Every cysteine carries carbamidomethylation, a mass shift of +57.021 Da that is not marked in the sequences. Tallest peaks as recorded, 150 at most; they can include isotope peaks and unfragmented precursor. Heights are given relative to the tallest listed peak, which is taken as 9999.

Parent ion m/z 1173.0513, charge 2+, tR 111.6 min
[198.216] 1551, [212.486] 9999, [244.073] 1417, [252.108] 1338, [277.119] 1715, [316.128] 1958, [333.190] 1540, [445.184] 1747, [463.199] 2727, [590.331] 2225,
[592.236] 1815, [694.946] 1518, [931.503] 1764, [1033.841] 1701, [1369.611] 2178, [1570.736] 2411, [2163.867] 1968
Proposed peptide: EFWELASLDCYNNLSK[Acetyl]WK - probable, 90%
Chemical formula: C108H153N25O32S
Calculated monoisotopic mass: 2344.0834 Da
Precursor error: +2.0 ppm
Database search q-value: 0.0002
From protein: DNA-dependent protein kinase catalytic subunit (Prkdc, P97313)
Species: Mus musculus
Measured neutral mass: 2344.088 Da
Residues the ladder does not order: E1-F2, L5-Y11, N12-L14, S15-K16, W17-K18
Matched peaks:
* 277.119 = b2
* 333.190 = y2
* 445.184 = b3-H2O
* 463.199 = b3
* 590.331 = y4
* 592.236 = b4
* 931.503 = y7

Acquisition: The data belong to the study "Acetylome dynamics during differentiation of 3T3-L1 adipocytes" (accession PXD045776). Derived from Mus musculus. Recorded for this sample: strain: 3T3-L1; material: differentiating adipocyte cells; extract: acetyl-lysine peptide immunoaffinity enrichment. Proteolysis: trypsin. Mass spectrometer: Q Exactive HF.